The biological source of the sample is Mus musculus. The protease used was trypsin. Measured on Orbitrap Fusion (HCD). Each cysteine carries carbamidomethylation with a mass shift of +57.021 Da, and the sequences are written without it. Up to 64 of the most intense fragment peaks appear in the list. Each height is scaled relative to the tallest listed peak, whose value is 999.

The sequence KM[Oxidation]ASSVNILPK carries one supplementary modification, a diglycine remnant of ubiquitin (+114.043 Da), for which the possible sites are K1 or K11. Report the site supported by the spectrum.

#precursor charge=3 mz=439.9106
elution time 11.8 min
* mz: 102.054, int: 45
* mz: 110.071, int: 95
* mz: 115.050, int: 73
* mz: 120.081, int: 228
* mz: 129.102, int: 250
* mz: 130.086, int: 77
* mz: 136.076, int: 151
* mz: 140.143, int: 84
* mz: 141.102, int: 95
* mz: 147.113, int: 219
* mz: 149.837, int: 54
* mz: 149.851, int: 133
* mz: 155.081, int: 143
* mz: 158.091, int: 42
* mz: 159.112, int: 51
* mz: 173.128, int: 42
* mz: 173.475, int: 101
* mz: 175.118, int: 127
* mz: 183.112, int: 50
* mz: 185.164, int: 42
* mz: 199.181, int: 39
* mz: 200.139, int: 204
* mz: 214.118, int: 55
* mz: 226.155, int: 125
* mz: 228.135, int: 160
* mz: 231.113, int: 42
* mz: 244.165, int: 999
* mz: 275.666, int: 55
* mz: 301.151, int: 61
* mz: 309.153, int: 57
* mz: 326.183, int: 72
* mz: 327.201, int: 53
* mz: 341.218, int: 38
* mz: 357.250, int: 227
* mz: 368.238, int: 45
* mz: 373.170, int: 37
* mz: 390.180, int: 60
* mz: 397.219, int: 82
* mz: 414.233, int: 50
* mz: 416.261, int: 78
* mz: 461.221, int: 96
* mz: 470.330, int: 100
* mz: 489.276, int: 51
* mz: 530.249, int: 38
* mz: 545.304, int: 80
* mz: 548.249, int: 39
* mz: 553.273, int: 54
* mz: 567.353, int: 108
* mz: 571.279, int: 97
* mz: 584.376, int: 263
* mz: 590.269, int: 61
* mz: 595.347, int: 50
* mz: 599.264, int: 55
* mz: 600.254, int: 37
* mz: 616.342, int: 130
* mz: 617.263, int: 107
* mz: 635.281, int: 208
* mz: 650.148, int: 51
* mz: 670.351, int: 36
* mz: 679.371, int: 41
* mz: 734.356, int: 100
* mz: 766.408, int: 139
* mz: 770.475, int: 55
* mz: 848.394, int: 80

Putting the modification on K1 matches y1 at 147.113, y2 at 244.165 and y3 at 357.250; putting it on K11 does not. The modified site is K1, giving K[GG]M[Oxidation]ASSVNILPK.

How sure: very high
Annotation:
129.10	y1-H2O
130.09	y1-NH3
147.11	y1
200.14	internal NI-CO
214.12	internal VN
226.16	y2-H2O
228.14	internal NI
231.11	b3++
244.17	y2
301.15	internal SVN
326.18	b2-CH4SO
327.20	internal VNI
341.22	internal NIL
357.25	y3
390.18	b2
397.22	b3-CH4SO
414.23	internal SVNI
461.22	b3
470.33	y4
548.25	b4
567.35	y5-NH3
571.28	b5-CH4SO
584.38	y5
635.28	b5
670.35	b6-CH4SO
734.36	b6
770.48	y7
848.39	b7